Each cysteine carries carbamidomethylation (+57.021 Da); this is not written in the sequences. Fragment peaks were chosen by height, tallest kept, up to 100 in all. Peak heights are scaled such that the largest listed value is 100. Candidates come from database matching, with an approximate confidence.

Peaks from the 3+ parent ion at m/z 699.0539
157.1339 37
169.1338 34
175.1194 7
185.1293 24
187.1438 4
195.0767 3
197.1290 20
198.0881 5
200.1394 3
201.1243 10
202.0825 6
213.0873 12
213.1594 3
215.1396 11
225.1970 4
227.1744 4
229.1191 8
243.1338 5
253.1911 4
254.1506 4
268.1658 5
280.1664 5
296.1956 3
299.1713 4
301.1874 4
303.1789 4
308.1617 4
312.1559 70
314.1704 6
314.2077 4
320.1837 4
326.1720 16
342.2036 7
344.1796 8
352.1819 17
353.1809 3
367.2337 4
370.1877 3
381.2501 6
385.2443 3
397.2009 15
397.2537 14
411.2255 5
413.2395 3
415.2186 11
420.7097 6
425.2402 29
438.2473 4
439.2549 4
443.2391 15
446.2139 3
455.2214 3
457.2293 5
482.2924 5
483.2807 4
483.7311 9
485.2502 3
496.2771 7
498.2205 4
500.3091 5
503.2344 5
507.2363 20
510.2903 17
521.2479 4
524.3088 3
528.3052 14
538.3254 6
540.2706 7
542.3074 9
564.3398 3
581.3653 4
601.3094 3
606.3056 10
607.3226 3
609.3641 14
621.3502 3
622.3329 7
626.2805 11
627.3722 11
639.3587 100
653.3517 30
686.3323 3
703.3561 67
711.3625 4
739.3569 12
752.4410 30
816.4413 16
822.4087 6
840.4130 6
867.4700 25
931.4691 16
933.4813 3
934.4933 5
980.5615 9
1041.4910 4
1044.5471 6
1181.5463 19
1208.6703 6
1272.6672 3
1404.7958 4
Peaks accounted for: y1 = 175.12, y2 = 303.18, y4 = 507.24, y5 = 606.31, y6 = 703.36, y6^2 = 352.18, y7 = 816.44, y8 = 931.47, y9 = 1044.55, y11 = 1272.67, b2 = 185.13, b3 = 314.17, b4 = 415.22, b5 = 528.31, b6 = 627.37, y4-64 = 443.24, y5-64 = 542.31, y6-64 = 639.36, y6-17 = 686.33, y6-64^2 = 320.18, y7-64 = 752.44, y8-64 = 867.47, y8-18^2 = 457.23, y9-64 = 980.56, y11-64 = 1208.67, y13-64 = 1404.80, b5-18 = 510.29, b6-18 = 609.36, a2 = 157.13, a5 = 500.31, internal PVG = 254.15, internal VPV = 296.20, internal PVD = 312.16, internal TLV = 314.21, internal DLP = 326.17, internal DII = 342.20, internal LET = 344.18, internal LPVG = 367.23, internal VPVD = 411.23, internal PVDI = 425.24, internal IDLP = 439.25, internal PVDII = 538.33, internal PVDIID = 653.35
Peptide: ALETLVPVDIIDLPVGM[Oxidation]QR, probability 0.99
Mods: oxidation on M17; Precursor error: +0.2 ppm; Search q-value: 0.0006

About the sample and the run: Proteins were digested with trypsin. Measured on Q Exactive (HCD).